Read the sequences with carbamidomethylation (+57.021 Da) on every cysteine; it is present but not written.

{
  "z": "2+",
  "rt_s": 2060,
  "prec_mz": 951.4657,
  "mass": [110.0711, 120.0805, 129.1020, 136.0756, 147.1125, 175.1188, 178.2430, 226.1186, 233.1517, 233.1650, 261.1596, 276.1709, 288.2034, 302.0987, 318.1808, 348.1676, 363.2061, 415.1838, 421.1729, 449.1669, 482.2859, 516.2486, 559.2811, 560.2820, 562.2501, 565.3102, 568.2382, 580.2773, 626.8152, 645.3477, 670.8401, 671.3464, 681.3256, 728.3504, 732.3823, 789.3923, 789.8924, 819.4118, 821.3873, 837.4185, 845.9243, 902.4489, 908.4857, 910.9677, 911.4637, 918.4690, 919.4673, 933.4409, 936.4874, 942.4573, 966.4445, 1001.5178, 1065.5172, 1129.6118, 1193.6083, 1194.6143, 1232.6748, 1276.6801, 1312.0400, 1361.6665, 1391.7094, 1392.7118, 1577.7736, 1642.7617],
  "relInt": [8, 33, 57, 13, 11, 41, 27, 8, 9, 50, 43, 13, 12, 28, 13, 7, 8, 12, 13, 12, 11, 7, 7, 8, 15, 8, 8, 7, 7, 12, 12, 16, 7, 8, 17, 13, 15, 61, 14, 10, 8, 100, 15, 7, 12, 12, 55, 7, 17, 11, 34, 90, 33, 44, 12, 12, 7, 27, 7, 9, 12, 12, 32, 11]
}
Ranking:
  FLGEDFKVM(ox)SSYGHIR [very high, 99%]
Molecular formula: C86H128N22O25S | Theoretical neutral mass: 1900.9142 Da | Backbone bonds with an ion: 13 of 15 | Protein: DNA topoisomerase 1 (topA, A0A2D3L6X6) | Protein positions: 39-54 | Species: Prevotella intermedia | Measured neutral mass: 1900.917 Da | Order taken from the database: F1-L2, G13-H14
Peak annotations: 175.1188 is y1, 288.2034 is y2, 482.2859 is y4, 645.3477 is y5, 732.3823 is y6, 819.4118 is y7, 966.4445 is y8, 1065.5172 is y9, 1193.6083 is y10, 670.8401 is y11++, 728.3504 is y12++, 821.3873 is y14++, 261.1596 is b2, 318.1808 is b3, 562.2501 is b5, 837.4185 is b7, 936.4874 is b8, 902.4489 is y8-CH4SO, 1001.5178 is y9-CH4SO, 1129.6118 is y10-CH4SO, 1276.6801 is y11-CH4SO, 1391.7094 is y12-CH4SO, 1577.7736 is y14-CH4SO, 789.3923 is y14-CH4SO++, 918.4690 is b8-H2O, 919.4673 is b8-NH3, 233.1650 is a2, 908.4857 is a8, 942.4573 is prec-H2O++, 276.1709 is int FK, 302.0987 is int GED, 415.1838 is int LGED, 421.1729 is int VM(ox)SS, 449.1669 is int GEDF, 110.0711 is imm(H), 120.0805 is imm(F), 136.0756 is imm(Y), 671.3464 is y11++ isotope, 789.8924 is y14-CH4SO++ isotope, 1194.6143 is y10 isotope, 1392.7118 is y12-CH4SO isotope

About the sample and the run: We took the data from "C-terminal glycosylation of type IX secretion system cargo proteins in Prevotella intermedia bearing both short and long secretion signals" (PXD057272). The sample was sourced from Prevotella intermedia ATCC 25611 = DSM 20706. Recorded for this sample: strain: ATCC 25611; medium: brain-heart infusion and tryptic soy broth with hemin, vitamin K and cysteine; time: 24 h growth. Digestion: trypsin. Mass spectrometer used: Orbitrap Fusion Lumos.